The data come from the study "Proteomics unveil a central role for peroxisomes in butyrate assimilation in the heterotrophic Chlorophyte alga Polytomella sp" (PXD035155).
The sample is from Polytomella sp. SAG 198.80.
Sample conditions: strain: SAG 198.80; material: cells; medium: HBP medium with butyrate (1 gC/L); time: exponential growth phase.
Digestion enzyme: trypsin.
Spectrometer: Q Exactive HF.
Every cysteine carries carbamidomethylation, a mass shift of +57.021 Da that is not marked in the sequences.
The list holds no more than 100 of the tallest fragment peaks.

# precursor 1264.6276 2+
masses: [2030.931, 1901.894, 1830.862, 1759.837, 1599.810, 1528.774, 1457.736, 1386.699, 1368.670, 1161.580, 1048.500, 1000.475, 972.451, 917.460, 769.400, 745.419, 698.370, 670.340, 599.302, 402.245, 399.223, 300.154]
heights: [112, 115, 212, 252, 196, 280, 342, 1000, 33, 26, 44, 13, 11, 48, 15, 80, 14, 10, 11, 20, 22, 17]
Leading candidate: GLEVVEAACAAAPQLMGDTIEGVAR
Reliability: 0.99
Mods: only the fixed ones
Cleavages seen: 15 of 24
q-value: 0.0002
Protein match: methylmalonate-semialdehyde dehydrogenase (CoA acylating) (PPAR00522_LOCUS416, A0A7S0UIT6)
Residues: 143-167
Measured neutral mass: 2527.241 Da
Interpreted peaks:
ion	m/z
y13	1386.70
y14	1457.74
y15	1528.77
y17	1759.84
y18	1830.86
y16	1599.81
y19	1901.89
y20	2030.93
y7	745.42
y9	917.46
y10	1048.50
y11	1161.58
b4	399.22
y4	402.25
b3	300.15
b8	769.40
b7	698.37
b10	1000.48